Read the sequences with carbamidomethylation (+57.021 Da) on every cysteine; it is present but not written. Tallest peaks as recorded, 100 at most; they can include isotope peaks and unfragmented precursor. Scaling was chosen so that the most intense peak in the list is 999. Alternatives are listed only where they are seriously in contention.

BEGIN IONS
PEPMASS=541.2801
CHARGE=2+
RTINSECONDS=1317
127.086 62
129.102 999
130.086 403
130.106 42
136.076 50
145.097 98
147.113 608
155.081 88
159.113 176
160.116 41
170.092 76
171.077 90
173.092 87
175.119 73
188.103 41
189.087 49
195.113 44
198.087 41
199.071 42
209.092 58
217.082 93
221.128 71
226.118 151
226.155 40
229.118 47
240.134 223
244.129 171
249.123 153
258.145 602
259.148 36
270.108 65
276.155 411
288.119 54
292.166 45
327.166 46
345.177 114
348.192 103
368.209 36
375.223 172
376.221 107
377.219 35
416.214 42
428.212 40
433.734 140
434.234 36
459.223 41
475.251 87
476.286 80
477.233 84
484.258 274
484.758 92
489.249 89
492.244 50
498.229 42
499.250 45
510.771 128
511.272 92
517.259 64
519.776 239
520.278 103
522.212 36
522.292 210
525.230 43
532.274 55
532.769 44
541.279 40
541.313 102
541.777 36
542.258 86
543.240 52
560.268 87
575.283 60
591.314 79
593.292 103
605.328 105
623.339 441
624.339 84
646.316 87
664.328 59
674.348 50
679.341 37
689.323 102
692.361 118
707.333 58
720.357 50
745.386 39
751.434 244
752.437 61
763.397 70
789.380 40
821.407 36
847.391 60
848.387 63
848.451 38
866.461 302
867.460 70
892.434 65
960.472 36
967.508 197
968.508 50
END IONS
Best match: [+43.0058]-ATDKTFVEK
Match confidence: firm, 99%
Alternative assignments: -
Modified residues: carbamylation on the N-terminus | Chemical formula: C47H76N12O17 | Precursor error: +0.5 ppm | Intensity explained: 67% | From protein: Myosin-10 (MYH10, P35580) | Location: 544-552 | Species: Homo sapiens | Measured neutral mass: 1080.546 Da | Residues whose order the peaks leave open: none
Identified fragments: 129.102 y1-H2O+ | 130.086 y1-NH3+ | 130.106 y1-H2O+ 13C | 147.113 y1+ | 188.103 a2+ | 189.087 TD-CO internal | 198.087 b2-H2O+ | 199.071 TD-H2O internal | 217.082 TD internal | 221.128 TF-CO internal | 229.118 VE internal | 244.129 DK internal | 249.123 TF internal | 258.145 y2-H2O+ | 259.148 y2-H2O+ 13C | 276.155 y2+ | 327.166 TDK-H2O internal | 345.177 TDK internal | 348.192 TFV internal | 375.223 y3+ | 376.221 y6++ | 377.219 KTF internal | 433.734 y7++ | 434.234 y7++ 13C | 459.223 b4+ | 475.251 y8-H2O++ | 476.286 KTFV internal | 477.233 TFVE internal | 484.258 y8++ | 484.758 y8++ 13C | 492.244 DKTF internal | 522.292 y4+ | 532.274 precursor-H2O++ | 532.769 precursor-NH3++ | 541.279 precursor++ | 541.777 precursor++ 13C | 543.240 b5-NH3+ | 560.268 b5+ | 605.328 y5-H2O+ | 623.339 y5+ | 624.339 y5+ 13C | 679.341 a6+ | 689.323 b6-H2O+ | 707.333 b6+ | 751.434 y6+ | 752.437 y6+ 13C | 789.380 b7-NH3+ | 848.451 y7-H2O+ | 866.461 y7+ | 867.460 y7+ 13C | 967.508 y8+ | 968.508 y8+ 13C

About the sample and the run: Taxon: Homo sapiens. Sample conditions: clinical group: histologically normal; time: fetal; material: testis; extract: basic reversed-phase peptide fractionation; method: basic reversed-phase fractionation, LTQ Orbitrap Elite; fraction: 06. Cleaved with trypsin. Peptides were fragmented with HCD.